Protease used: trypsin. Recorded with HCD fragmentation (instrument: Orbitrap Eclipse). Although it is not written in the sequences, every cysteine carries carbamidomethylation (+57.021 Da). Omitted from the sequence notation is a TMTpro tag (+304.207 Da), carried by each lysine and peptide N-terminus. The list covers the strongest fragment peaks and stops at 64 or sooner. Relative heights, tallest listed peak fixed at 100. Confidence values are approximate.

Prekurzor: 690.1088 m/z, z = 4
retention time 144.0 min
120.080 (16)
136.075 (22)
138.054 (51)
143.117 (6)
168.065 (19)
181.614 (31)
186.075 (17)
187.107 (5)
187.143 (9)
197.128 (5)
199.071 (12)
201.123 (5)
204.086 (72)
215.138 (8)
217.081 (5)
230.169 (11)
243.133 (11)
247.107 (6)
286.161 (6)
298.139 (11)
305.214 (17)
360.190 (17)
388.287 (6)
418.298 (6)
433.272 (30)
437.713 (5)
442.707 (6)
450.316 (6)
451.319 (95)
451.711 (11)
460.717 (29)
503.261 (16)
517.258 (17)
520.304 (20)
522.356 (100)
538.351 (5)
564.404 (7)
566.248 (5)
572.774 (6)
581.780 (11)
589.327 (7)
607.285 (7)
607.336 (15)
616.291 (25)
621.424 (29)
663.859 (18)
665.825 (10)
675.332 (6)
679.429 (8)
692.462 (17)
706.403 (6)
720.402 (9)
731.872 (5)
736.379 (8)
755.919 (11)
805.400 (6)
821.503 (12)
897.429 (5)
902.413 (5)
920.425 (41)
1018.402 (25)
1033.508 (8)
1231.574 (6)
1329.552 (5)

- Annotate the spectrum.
  451.319: y(1) +K, 522.356: y(2) +A, 621.424: y(3) +V, 692.462: y(4) +A, 821.503: y(5) +E, 433.272: b(1) +Q, 520.304: b(2) +S, 607.336: b(3) +S, 736.379: b(4) +E, 1018.402: b(6) +S(+79.97)D, 589.327: b(3)-H2O, 805.400: b(5)-H3PO4, 920.425: b(6)-H3PO4, 1033.508: b(7)-H3PO4, 1329.552: b(9)-H2O, 187.107: internal-SV, 187.143: internal-TI-CO, 197.128: internal-TI-H2O, 199.071: internal-SE-H2O, 215.138: internal-TI, 217.081: internal-SE, 243.133: internal-IE, 136.075: imm Y, 305.214: tag ion

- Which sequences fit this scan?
  #1 QSSES(+79.97)DIESVIYTIEAVAK, very strong, 98%

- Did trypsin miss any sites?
  No missed cleavages.

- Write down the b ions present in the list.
  b1, b2, b3, b4 and b6.

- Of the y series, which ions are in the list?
  y1, y2, y3, y4 and y5.

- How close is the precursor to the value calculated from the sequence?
  The calculated value is m/z 690.1077, and the resulting error is +1.5 ppm.